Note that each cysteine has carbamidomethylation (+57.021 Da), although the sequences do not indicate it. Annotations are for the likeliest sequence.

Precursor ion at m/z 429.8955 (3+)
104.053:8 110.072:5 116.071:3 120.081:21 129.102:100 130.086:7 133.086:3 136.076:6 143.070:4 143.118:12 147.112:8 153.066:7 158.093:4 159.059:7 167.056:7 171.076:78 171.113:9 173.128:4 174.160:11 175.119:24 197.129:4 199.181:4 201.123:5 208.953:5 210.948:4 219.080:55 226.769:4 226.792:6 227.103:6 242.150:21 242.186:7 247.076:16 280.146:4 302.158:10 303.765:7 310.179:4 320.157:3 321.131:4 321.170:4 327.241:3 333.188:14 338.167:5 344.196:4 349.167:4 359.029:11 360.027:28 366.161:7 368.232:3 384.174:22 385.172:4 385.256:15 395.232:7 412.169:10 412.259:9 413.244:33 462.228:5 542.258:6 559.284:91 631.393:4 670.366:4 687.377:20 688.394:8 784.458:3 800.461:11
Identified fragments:
M immonium	104.053
y1-NH3	158.093
y1	175.119
a2	219.080
int AGL	242.150
b2	247.076
y5^2	280.146
y3	333.188
y6^2	344.196
int PESA	385.172
y4	462.228
y5-NH3	542.258
y5	559.284
y6	687.377
y7	800.461
Peptide: DMAGLLKPESAR - confident, 99%
Modifications: none
Explained intensity: 34%

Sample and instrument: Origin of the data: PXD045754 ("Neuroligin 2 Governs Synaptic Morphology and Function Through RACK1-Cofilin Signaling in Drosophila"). Material from Drosophila melanogaster was analysed. The peptides come from proteins digested with trypsin. Spectra were recorded on Q Exactive using HCD fragmentation.